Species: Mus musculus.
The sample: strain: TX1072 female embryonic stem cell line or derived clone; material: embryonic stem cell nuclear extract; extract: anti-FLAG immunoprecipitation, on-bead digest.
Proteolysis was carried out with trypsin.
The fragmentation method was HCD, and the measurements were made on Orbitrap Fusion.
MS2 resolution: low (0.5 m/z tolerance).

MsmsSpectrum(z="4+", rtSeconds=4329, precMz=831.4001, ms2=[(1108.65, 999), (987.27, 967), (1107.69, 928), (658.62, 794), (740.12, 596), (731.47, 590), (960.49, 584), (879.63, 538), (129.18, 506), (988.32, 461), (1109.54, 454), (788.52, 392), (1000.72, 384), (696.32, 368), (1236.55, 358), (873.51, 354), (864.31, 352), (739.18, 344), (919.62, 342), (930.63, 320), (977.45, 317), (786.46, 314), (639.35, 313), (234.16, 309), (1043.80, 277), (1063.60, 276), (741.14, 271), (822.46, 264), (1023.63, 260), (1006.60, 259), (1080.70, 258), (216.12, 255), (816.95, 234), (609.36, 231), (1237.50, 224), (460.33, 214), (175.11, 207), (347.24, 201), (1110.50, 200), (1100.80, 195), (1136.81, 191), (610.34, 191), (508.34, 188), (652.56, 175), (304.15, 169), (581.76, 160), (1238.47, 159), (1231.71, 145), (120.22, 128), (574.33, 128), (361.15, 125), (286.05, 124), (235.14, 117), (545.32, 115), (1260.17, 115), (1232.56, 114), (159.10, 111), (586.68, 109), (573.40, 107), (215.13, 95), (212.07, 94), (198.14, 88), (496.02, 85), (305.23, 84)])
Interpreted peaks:
120.22 imm F
159.10 imm W
175.11 y(1)
198.14 b(2)-H2O
216.12 b(2)
361.15 y(2)
508.34 y(3)
545.32 b(16)+++ or y(8)-H2O++
639.35 y(4)
658.62 b(19)+++
696.32 b(20)+++
739.18 b(21)+++
786.46 y(5)
788.52 b(15)++
816.95 b(16)++
873.51 y(6)
960.49 y(7)
987.27 b(19)++
1043.80 b(20)++
1107.69 y(8)
1236.55 y(9)
1237.50 y(9) isotope
Possible sequences:
#1 SKPLQEAVDRGHAADGPENLEFSSFMFWR with an M+1 precursor: 75%
#2 SKPLQ[+0.9840]EAVDRGHAADGPENLEFSSFMFWR: 10%
The extra dalton could be deamidation or an isotope peak.
Protein match: RNA-binding protein NOB1 (Nob1, Q8BW10)
Residues: 134-162
Protein's organism: Mus musculus
Precursor neutral mass: 3321.571 Da (M+1 peak)